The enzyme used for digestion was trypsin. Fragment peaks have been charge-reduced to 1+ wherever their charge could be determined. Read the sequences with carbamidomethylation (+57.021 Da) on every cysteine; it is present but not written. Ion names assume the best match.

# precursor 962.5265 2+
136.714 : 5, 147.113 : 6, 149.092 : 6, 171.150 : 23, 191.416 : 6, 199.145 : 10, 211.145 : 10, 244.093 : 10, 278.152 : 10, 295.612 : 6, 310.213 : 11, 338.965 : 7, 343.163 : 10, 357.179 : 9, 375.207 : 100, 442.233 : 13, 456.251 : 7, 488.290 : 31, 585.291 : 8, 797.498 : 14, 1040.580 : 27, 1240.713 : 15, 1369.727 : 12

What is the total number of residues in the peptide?
Peptide length = 18 residues.

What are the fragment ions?
375.207	y3
488.290	y4
1040.580	y9
171.150	a2
1240.713	y11
797.498	y7
442.233	b5
1369.727	y12
310.213	internal PLV
343.163	internal VNE
278.152	y2
244.093	internal NE
211.145	internal PL
199.145	b2
357.179	internal GGEI
147.113	y1

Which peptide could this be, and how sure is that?
VVGGEIETVNEPLVIPMK (confidence 99%)

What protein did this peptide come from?
G-patch domain and KOW motifs-containing protein (LOC113503309, A0A7E5WLG1, Trichoplusia ni), residues 42 to 59.

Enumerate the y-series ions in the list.
y1, y2, y3, y4, y7, y9, y11 and y12.